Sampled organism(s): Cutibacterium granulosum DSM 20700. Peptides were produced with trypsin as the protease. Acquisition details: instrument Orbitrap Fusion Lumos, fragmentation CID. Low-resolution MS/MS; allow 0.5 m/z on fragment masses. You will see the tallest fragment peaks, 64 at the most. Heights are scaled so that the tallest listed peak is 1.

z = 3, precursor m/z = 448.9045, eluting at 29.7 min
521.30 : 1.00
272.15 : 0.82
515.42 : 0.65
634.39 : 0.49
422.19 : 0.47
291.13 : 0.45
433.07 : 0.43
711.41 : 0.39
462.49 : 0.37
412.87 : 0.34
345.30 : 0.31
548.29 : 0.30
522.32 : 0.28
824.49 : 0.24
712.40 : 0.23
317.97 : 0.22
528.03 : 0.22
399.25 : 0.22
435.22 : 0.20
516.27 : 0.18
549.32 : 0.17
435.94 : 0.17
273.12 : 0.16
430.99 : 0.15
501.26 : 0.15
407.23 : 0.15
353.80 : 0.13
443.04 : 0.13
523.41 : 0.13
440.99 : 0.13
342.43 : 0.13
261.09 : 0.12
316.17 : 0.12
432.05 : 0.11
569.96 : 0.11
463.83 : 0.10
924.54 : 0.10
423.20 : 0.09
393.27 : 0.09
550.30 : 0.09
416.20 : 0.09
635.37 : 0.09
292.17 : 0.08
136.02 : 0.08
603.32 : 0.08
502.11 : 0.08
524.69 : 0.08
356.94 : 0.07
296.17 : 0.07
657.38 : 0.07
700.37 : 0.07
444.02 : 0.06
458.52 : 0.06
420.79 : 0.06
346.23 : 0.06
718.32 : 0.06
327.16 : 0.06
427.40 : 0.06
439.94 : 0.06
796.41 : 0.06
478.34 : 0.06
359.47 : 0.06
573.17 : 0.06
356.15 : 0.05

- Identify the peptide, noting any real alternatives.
  KAYGGAYIVMGSK
Certainty: 99%
Also possible: nothing close

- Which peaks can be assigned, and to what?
  immonium Y (136.02), y3 (291.13), y6++ (317.97), b3-H2O (345.30), b7++ (356.15), y7++ (399.25), b8++ (412.87), y4 (422.19), y4 M+1 (423.20), y8++ (435.22), precursor-H2O+++ (443.04), b9++ (462.49), y5 (521.30), y5 M+1 (522.32), b10++ (528.03), b6 (548.29), y11++ (573.17), y6 (634.39), y6 M+1 (635.37), b7 (711.41), b7 M+1 (712.40), b8 (824.49)

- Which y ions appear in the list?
  y3, y4, y5, y6, y7, y8 and y11.

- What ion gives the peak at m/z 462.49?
  The peak at m/z 462.49 is the ion b9++, which here means the first 9 residues (KAYGGAYIV), charge 2+.

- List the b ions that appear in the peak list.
  b6, b7, b8, b9 and b10.